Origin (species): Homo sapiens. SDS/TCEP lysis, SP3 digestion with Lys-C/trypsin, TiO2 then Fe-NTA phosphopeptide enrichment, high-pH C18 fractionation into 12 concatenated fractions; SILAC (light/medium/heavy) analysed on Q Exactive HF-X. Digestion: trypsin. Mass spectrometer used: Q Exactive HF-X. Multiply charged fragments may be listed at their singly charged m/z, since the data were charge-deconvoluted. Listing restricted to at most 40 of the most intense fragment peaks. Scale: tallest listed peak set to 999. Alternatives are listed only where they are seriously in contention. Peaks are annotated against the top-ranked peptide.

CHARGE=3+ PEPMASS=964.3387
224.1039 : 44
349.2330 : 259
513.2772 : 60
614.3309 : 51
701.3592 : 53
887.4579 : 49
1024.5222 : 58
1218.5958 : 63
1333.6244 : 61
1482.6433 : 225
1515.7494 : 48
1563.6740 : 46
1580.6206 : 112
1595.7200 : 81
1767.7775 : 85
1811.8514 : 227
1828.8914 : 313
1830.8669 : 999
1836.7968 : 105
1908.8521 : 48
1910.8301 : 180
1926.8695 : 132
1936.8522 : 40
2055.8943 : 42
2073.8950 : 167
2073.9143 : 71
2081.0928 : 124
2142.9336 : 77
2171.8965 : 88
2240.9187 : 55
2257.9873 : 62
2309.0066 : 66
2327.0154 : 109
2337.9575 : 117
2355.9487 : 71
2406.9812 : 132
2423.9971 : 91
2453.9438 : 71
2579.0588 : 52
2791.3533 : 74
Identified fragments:
513.2772 y5
614.3309 y6
701.3592 y7
887.4579 y9
1024.5222 y10
1218.5958 y12
1333.6244 y13
1595.7200 y15
1767.7775 y17
1836.7968 y18-H2O
1936.8522 y19-NH3
2453.9438 y23-H3PO4
Hits:
* ATS(+79.97)PS(+79.97)S(+79.97)S(+79.97)VSGDFDDGHHSVSTPGPSR - unlikely, 25%
* AT(+79.97)S(+79.97)PSS(+79.97)S(+79.97)VSGDFDDGHHSVSTPGPSR - unlikely, 10%
* AT(+79.97)S(+79.97)PS(+79.97)S(+79.97)SVSGDFDDGHHSVSTPGPSR - unlikely, 10%
* AT(+79.97)SPS(+79.97)S(+79.97)SVS(+79.97)GDFDDGHHSVSTPGPSR - unlikely, 10%
The peaks do not settle the modification site.